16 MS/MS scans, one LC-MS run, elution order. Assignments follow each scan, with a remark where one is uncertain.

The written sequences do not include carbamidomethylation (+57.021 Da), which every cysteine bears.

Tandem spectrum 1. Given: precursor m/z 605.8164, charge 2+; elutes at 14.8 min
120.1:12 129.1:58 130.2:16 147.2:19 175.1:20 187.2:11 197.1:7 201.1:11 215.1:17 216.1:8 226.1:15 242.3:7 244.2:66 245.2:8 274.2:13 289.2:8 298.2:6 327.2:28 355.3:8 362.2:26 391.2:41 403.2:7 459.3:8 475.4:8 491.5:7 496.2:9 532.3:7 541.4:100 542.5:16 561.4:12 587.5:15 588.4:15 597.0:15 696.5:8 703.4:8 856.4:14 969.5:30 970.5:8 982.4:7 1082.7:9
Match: KILCSSNNFK
Match probability: 99%
Peak identities: F immonium at 120.1 | y1-H2O at 129.1 | y1 at 147.2 | b2 at 242.3 | a3 at 327.2 | b3 at 355.3 | y3-NH3 at 391.2 | b8(2+) at 459.3 | precursor-H2O(2+) at 597.0 | y6 at 696.5 | y7 at 856.4 | y8 at 969.5 | y8 M+1 at 970.5 | y9 at 1082.7

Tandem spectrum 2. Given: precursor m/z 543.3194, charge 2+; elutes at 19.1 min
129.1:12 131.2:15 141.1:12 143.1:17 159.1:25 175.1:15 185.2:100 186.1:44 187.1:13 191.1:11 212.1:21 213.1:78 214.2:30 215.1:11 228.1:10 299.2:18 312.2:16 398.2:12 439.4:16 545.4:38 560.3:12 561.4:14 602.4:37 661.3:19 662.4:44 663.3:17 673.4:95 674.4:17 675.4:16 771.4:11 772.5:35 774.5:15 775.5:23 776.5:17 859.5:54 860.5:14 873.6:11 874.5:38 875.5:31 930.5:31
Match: VIVLTGNNAGK
Match probability: 90%
Peak identities: y1-H2O at 129.1 | a2 at 185.2 | b2 at 213.1 | b3 at 312.2 | y6 at 560.3 | y7 at 661.3 | y8 at 774.5 | y9 at 873.6

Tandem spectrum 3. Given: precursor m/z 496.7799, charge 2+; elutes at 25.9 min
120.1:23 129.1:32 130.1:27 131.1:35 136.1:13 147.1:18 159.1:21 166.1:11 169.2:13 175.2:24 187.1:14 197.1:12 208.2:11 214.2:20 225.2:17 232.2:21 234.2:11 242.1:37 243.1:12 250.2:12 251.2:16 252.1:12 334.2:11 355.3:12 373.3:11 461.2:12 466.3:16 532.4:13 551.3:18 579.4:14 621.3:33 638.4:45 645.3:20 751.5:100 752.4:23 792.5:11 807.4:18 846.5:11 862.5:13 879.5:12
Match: LQLSGVGYR
Match probability: 99%
Peak identities: Y immonium at 136.1 | y1 at 175.2 | a2 at 214.2 | b2-NH3 at 225.2 | b2 at 242.1 | b3 at 355.3 | y5 at 551.3 | y6 at 638.4 | y7 at 751.5 | y7 M+1 at 752.4 | y8-NH3 at 862.5 | y8 at 879.5

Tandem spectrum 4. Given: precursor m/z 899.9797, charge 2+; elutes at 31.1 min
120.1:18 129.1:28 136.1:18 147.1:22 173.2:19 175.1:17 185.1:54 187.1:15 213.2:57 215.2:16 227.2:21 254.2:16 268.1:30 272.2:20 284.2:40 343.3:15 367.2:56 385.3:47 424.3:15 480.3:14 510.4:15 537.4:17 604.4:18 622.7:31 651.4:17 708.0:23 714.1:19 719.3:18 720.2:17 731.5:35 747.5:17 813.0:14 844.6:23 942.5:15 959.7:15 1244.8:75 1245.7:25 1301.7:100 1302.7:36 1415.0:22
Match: IVATLGPSTDINNNLEK
Match probability: 99%
Peak identities: y1-H2O at 129.1 | y1 at 147.1 | a2 at 185.1 | b2 at 213.2 | b3 at 284.2 | b4-H2O at 367.2 | b4 at 385.3 | b5-H2O or y8(2+) at 480.3 | b6-H2O at 537.4 | y11(2+) at 622.7 | y12(2+) at 651.4 | y13(2+) at 708.0 | y6 at 731.5 | y7 at 844.6 | y8-NH3 at 942.5 | y8 at 959.7 | y11 at 1244.8 | y11 M+1 at 1245.7 | y12 at 1301.7 | y12 M+1 at 1302.7 | y13 at 1415.0

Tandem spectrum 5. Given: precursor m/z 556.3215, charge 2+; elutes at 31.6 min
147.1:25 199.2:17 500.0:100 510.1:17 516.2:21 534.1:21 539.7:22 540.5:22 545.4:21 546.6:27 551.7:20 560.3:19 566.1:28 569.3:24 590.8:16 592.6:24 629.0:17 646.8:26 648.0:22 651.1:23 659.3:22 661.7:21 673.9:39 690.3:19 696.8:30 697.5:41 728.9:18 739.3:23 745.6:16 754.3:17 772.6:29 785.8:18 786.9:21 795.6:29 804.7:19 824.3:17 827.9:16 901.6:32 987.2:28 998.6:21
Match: LPENLEGVIK
Match probability: 98%
Peak identities: y1 at 147.1 | y9(2+) at 500.0 | y5 at 545.4 | y7 at 772.6 | y8 at 901.6 | y9 at 998.6

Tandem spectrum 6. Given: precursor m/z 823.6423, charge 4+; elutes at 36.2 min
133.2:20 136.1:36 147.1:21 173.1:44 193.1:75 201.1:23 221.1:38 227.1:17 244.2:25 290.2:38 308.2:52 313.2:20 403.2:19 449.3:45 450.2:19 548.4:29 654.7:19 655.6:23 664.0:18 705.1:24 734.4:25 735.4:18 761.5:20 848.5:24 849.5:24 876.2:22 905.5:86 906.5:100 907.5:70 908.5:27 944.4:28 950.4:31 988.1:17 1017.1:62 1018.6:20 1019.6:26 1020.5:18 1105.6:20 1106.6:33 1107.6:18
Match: DQSIEDMADKNYMNDIATNKENLHNIVR
Match probability: 90%
Peak identities: Y immonium at 136.1 | b2-NH3 at 227.1 | b2 at 244.2 | b3-H2O at 313.2 | y12(2+) at 705.1 | y6-NH3 at 734.4 | y13(2+) at 761.5 | y7-NH3 at 848.5 | y15(2+) at 876.2 | y24(3+) at 950.4 | y25(3+) at 988.1 | y26(3+) at 1017.1 | b18-H2O(2+) at 1019.6 | y9-NH3 at 1105.6

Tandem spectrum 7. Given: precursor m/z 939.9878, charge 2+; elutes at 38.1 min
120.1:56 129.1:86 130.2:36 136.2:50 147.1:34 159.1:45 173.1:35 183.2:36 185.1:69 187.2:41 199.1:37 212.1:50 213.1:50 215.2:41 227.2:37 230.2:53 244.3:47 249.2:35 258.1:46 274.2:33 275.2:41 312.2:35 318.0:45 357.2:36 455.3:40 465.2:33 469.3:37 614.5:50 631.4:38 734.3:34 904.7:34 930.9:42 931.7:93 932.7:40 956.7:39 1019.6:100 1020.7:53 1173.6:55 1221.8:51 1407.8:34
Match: QTIESVSDPLEEYLKK
Match probability: 90%
Peak identities: y1-H2O at 129.1 | Y immonium at 136.2 | y1 at 147.1 | b2-H2O at 212.1 | b2 at 230.2 | y2 at 275.2 | b4-NH3 at 455.3 | precursor-H2O(2+) at 930.9 | y8 at 1019.6 | y8 M+1 at 1020.7 | y10 at 1221.8 | y12 at 1407.8

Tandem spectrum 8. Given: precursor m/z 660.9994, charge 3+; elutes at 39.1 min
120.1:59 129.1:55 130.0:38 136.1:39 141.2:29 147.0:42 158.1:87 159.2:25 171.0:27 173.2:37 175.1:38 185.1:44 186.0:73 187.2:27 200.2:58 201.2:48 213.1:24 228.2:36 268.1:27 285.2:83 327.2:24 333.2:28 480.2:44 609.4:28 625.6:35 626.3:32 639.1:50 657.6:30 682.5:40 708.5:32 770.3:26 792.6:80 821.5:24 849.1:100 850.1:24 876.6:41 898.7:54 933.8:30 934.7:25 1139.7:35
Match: NAVLGYSHGFNIVEFGEK
Match probability: 99%
Peak identities: F immonium at 120.1 | y1-H2O at 129.1 | Y immonium at 136.1 | y1 at 147.0 | a2 at 158.1 | b2 at 186.0 | b3-NH3 at 268.1 | b3 at 285.2 | y3 at 333.2 | y4 at 480.2 | y5 at 609.4 | y11(2+) at 639.1 | y12(2+) at 682.5 | y6 at 708.5 | y14(2+) at 792.6 | y7 at 821.5 | y15(2+) at 849.1 | y16(2+) at 898.7 | y17(2+) at 933.8 | y10 at 1139.7

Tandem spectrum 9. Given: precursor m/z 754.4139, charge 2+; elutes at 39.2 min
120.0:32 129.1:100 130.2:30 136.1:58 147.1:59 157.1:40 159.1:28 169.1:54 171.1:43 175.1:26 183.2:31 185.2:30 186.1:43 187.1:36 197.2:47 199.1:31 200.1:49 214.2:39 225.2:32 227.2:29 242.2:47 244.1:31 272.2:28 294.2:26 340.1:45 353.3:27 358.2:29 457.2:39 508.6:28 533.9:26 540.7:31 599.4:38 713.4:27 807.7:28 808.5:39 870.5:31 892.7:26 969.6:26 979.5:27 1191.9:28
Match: QIQDNIILIYM[Oxidation]K
Match probability: 90%
Peak identities: y1-H2O at 129.1 | Y immonium at 136.1 | y1 at 147.1 | a2 at 214.2 | b2-NH3 at 225.2 | b2 at 242.2 | y2 at 294.2 | b3-NH3 at 353.3 | y3 at 457.2 | b5 at 599.4 | b7-H2O at 807.7

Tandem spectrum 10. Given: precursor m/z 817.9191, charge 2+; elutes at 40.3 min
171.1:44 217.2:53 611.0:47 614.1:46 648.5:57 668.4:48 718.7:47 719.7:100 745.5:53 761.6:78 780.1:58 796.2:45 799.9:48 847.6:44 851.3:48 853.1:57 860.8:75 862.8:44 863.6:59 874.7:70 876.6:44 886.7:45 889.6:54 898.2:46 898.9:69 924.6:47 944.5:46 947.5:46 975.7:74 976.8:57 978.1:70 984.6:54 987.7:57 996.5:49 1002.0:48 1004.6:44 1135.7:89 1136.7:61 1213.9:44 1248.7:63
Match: VASELCTIIDDGTIK
Match probability: 99%
Peak identities: y6 at 648.5 | y7 at 761.6 | y8 at 874.7 | y9 at 975.7 | y9 M+1 at 976.8 | b9 at 987.7 | y10 at 1135.7 | y10 M+1 at 1136.7 | y11 at 1248.7

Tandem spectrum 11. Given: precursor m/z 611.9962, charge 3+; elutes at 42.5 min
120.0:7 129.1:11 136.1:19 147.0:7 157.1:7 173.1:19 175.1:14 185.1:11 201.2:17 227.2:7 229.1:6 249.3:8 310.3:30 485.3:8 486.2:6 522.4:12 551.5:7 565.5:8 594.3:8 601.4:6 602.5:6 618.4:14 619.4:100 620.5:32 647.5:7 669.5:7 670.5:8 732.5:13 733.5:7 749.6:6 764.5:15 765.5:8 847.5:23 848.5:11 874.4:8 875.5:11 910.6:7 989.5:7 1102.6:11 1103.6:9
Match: INKEPEYLDIPSFLR
Match probability: 99%
Peak identities: F immonium at 120.0 | Y immonium at 136.1 | y1-H2O at 157.1 | y1 at 175.1 | y5(2+) at 310.3 | b4 at 485.3 | y4 at 522.4 | y5-H2O at 601.4 | y5 at 619.4 | y5 M+1 at 620.5 | y6 at 732.5 | y6 M+1 at 733.5 | y7 at 847.5 | y7 M+1 at 848.5 | b7 at 874.4 | b9 at 1102.6 | b9 M+1 at 1103.6

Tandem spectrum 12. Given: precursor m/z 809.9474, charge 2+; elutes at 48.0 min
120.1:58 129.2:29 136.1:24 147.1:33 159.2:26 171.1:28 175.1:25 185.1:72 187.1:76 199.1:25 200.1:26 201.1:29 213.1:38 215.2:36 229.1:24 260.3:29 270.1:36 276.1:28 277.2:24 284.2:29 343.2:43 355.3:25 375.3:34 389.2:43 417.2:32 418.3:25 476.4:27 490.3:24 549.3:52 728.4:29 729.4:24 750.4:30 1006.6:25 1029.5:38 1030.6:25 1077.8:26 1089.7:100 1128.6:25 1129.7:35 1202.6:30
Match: IVGFIGMDNEGLILK
Match probability: 90%
Peak identities: F immonium at 120.1 | y1-H2O at 129.2 | y1 at 147.1 | a2 at 185.1 | b2 at 213.1 | y2 at 260.3 | b3 at 270.1 | y3-H2O at 355.3 | a4 at 389.2 | b4 at 417.2 | y10 at 1089.7 | y11 at 1202.6

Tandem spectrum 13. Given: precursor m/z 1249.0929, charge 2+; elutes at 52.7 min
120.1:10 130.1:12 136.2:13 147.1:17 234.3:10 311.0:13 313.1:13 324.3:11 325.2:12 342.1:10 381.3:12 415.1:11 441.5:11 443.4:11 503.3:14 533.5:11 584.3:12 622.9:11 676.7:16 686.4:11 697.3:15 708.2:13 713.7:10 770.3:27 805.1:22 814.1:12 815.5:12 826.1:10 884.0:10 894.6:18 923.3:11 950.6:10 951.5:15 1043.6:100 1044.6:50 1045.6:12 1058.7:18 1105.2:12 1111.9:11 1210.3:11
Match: DSDQGVTFVYNDIPPEMIELSK
Match probability: 60%
Other candidates: anything else 40%
Peak identities: F immonium at 120.1 | y1-NH3 at 130.1 | Y immonium at 136.2 | y1 at 147.1 | y2 at 234.3 | b5 at 503.3 | b6-H2O at 584.3 | b7-NH3 at 686.4 | y9 at 1043.6 | y9 M+1 at 1044.6

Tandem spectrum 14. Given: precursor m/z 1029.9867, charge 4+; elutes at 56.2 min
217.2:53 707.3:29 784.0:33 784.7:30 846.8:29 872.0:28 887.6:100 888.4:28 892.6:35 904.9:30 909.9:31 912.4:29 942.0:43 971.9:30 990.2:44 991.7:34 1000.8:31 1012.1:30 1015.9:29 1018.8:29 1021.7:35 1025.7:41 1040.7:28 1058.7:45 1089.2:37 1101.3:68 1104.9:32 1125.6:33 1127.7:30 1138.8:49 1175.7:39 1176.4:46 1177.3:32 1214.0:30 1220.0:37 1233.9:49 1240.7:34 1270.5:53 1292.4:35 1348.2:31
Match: MLSEDQIQTTFADVAGCDEAKEEVSELVEYLKEPSR
Match probability: 90%
Peak identities: a2 at 217.2 | y22(3+) at 846.8 | y7 at 892.6 | y24-H2O(3+) at 912.4 | y25(3+) at 942.0 | y27-H2O(3+) or a9 at 1018.8 | y8 at 1021.7 | precursor-H2O(4+) at 1025.7 | y28(3+) at 1058.7 | y29(3+) at 1101.3 | y19(2+) at 1125.6 | y30(3+) at 1138.8 | y32(3+) at 1220.0 | y10 at 1233.9

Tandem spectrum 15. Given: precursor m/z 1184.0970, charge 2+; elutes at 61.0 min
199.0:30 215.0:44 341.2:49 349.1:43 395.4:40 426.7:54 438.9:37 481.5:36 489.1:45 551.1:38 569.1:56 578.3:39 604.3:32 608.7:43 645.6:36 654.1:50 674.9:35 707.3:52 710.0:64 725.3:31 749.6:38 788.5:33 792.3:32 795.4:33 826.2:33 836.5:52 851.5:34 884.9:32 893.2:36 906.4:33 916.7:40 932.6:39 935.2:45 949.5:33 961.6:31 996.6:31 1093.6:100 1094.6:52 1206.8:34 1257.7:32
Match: EIESYDVILVLGEDLTQTSSR
Match probability: 90%
Peak identities: a2 at 215.0 | y3 at 349.1 | y5 at 578.3 | y13(2+) at 710.0 | y7 at 792.3 | b7 at 836.5 | b8 at 949.5 | y10 at 1093.6 | y10 M+1 at 1094.6 | y11 at 1206.8

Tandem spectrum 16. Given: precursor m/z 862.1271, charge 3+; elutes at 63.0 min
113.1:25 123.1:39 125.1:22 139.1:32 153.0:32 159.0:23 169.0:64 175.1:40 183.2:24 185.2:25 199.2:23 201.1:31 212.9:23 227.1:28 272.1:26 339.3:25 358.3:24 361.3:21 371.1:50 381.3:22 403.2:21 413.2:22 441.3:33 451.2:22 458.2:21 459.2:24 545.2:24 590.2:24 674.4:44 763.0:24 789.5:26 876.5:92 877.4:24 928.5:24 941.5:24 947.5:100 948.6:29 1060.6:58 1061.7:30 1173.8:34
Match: AEAVLNQNTIEDIILASDAIMIAR
Match probability: 90%
Peak identities: y1 at 175.1 | b2 at 201.1 | b3 at 272.1 | b4 at 371.1 | y6 at 674.4 | b14(2+) at 763.0 | y7 at 789.5 | y8 at 876.5 | y8 M+1 at 877.4 | b9 at 941.5 | y9 at 947.5 | y9 M+1 at 948.6 | y10 at 1060.6 | y10 M+1 at 1061.7 | y11 at 1173.8

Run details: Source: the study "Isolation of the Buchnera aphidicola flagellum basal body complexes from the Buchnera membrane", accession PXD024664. The sample was taken from Buchnera aphidicola str. APS (Acyrthosiphon pisum). Tests a procedure to isolate flagellum basal body complexes from the membrane of the aphid endosymbiont Buchnera aphidicola. Samples were taken at five successive purification steps (lysate, pH 10, first spin, third spin, final pellet) and analysed by proteomics to follow the enrichment of flagellum-related proteins. Sample details: strain: APS (symbiont of Acyrthosiphon pisum); material: Buchnera cells isolated from pea aphids; host: Acyrthosiphon pisum line LSR1, 4th instar. Protease used: trypsin. The instrument in this experiment was Orbitrap Fusion. Expect fragment mass errors of up to 0.5 m/z.